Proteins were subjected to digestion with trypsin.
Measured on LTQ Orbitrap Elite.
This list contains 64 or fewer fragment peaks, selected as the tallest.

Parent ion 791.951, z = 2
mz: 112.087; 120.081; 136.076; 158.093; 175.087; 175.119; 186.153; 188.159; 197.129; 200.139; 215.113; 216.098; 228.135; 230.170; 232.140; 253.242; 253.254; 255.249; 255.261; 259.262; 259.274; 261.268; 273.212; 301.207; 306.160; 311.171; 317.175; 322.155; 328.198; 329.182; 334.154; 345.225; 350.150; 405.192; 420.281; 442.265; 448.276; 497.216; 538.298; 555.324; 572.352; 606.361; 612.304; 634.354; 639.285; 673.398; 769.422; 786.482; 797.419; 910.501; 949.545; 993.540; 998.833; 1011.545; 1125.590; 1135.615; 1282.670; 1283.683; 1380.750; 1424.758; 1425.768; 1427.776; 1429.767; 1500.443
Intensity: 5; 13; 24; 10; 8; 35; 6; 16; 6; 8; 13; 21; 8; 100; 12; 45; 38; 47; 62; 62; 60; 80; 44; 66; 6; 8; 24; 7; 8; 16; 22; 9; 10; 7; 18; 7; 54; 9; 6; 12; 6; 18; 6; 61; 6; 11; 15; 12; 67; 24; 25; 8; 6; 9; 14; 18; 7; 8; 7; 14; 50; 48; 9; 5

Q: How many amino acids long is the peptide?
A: 11 residues.

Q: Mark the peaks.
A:
mz,ion
175.119,y1 +R
232.140,y2 +G
345.225,y3 +I
572.352,y5 +NI
673.398,y6 +T
786.482,y7 +L
949.545,y8 +Y
1135.615,y9 +W
301.207,b1 +(+229.16)-A
448.276,b2 +F
634.354,b3 +W
797.419,b4 +Y
910.501,b5 +L
1011.545,b6 +T
1125.590,b7 +N
158.093,y1-NH3
215.113,y2-NH3
328.198,y3-NH3
555.324,y5-NH3
993.540,b6-H2O
273.212,a1
420.281,a2
606.361,a3
769.422,a4
200.139,int. NI-CO
216.098,int. TN
228.135,int. NI
306.160,int. FW-CO
311.171,int. LTN-H2O
322.155,int. WY-CO
329.182,int. LTN
334.154,int. FW
350.150,int. WY
442.265,int. LTNI
497.216,int. FWY
112.087,imm(R-NH3)
120.081,imm(F)
136.076,imm(Y)
230.170,whole tag

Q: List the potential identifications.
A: (+229.16)-AFWYLTNIIGR
Match probability: 0.99
Competing matches: none found

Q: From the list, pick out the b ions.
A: b1, b2, b3, b4, b5, b6 and b7.

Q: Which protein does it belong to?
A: Hypoxia up-regulated protein 1 (MGAL_10B092176A, A0A8B6D4X4), residues 86 to 96.